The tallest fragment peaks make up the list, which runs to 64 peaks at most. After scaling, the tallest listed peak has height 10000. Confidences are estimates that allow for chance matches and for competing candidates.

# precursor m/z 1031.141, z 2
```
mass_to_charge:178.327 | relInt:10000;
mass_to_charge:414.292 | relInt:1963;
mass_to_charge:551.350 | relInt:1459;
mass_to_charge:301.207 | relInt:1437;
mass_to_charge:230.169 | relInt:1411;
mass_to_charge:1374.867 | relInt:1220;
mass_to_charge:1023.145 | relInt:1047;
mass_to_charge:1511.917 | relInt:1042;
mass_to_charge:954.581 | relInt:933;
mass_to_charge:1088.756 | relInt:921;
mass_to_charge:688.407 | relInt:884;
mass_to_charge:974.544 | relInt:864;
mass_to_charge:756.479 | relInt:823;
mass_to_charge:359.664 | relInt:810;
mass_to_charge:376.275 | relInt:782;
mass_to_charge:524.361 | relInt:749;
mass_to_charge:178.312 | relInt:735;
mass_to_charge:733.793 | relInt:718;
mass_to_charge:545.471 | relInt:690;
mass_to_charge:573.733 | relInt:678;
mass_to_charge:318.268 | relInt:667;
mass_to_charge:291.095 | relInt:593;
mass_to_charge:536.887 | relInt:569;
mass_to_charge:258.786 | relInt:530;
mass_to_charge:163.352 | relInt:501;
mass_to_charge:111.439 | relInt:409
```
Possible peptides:
  [TMT6plex]-ALHHGIDLEK[TMT6plex]IK[TMT6plex]: almost certain
Elemental formula: C86[13C]12H164N21[15N]3O23
Calculated mass: 2060.2715 Da
Backbone bonds with an ion: 6 of 11
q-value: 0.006
Species: Homo sapiens
Measured neutral mass: 2060.267 Da
Stretches of unproven order: G5-D7, L8-I11
Annotated peaks:
```
mass_to_charge:178.327 | relInt:10000 | label:none;
mass_to_charge:414.292 | relInt:1963 | label:b2;
mass_to_charge:551.350 | relInt:1459 | label:b3;
mass_to_charge:301.207 | relInt:1437 | label:b1;
mass_to_charge:230.169 | relInt:1411 | label:tag ion;
mass_to_charge:1374.867 | relInt:1220 | label:none;
mass_to_charge:1023.145 | relInt:1047 | label:none;
mass_to_charge:1511.917 | relInt:1042 | label:none;
mass_to_charge:954.581 | relInt:933 | label:none;
mass_to_charge:1088.756 | relInt:921 | label:y5;
mass_to_charge:688.407 | relInt:884 | label:b4;
mass_to_charge:974.544 | relInt:864 | label:none;
mass_to_charge:756.479 | relInt:823 | label:none;
mass_to_charge:359.664 | relInt:810 | label:none;
mass_to_charge:376.275 | relInt:782 | label:y1;
mass_to_charge:524.361 | relInt:749 | label:none;
mass_to_charge:178.312 | relInt:735 | label:none;
mass_to_charge:733.793 | relInt:718 | label:none;
mass_to_charge:545.471 | relInt:690 | label:none;
mass_to_charge:573.733 | relInt:678 | label:none;
mass_to_charge:318.268 | relInt:667 | label:none;
mass_to_charge:291.095 | relInt:593 | label:none;
mass_to_charge:536.887 | relInt:569 | label:none;
mass_to_charge:258.786 | relInt:530 | label:none;
mass_to_charge:163.352 | relInt:501 | label:none;
mass_to_charge:111.439 | relInt:409 | label:none
```

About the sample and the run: The sample is from Homo sapiens. Conditions of this sample: material: cultured cells. Protease: trypsin. Fragment spectra were generated by HCD and measured on Orbitrap Fusion Lumos.